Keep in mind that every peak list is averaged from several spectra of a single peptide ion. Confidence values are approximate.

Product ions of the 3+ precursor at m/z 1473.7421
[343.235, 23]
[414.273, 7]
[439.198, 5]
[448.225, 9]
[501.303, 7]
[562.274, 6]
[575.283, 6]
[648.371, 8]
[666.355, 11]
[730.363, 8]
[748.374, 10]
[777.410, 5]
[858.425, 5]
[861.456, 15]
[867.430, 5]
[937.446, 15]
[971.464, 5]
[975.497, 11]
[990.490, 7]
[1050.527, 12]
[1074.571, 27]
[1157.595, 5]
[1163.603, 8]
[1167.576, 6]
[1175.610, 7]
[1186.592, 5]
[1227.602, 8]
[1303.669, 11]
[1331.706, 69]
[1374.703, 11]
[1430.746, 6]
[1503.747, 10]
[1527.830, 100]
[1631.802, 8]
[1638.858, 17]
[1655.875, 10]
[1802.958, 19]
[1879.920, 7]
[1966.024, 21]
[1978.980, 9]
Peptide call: GGHPVNSVLNVTQAEQTFVFDNVYFQPVPALLC[Carbamidomethyl]EFSAPVK 0.99
PTMs: carbamidomethylation on C33 | Bond coverage: 27 of 39 | Source protein: Aminopeptidase N (pepN, P04825) | Organism: Escherichia coli | Order not fixed by the main ion series: G1-V5, S7-V8, T17-F18, F20-V23, P29-A30, P38-K40
Peak assignments: y3 = 343.235; y4 = 414.273; y5 = 501.303; y6 = 648.371; y7 = 777.410; y8 = 937.446; y9 = 1050.527; y10 = 1163.603; y12 = 1331.706; y12++ = 666.355; y13 = 1430.746; y14 = 1527.830; y15 = 1655.875; y16 = 1802.958; y17 = 1966.024; b5 = 448.225; b6 = 562.274; b8 = 748.374; b9 = 861.456; b10 = 975.497; b11 = 1074.571; b12 = 1175.610; b13 = 1303.669; b14 = 1374.703; b15 = 1503.747; b16 = 1631.802; b18 = 1879.920; b19 = 1978.980; b23++ = 1227.602; y15-NH3 = 1638.858; b8-H2O = 730.363; b12-H2O = 1157.595; b17-NH3++ = 858.425; internal YFQ = 439.198

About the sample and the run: The sample analysed here came from Escherichia coli. Spectra were acquired by HCD fragmentation.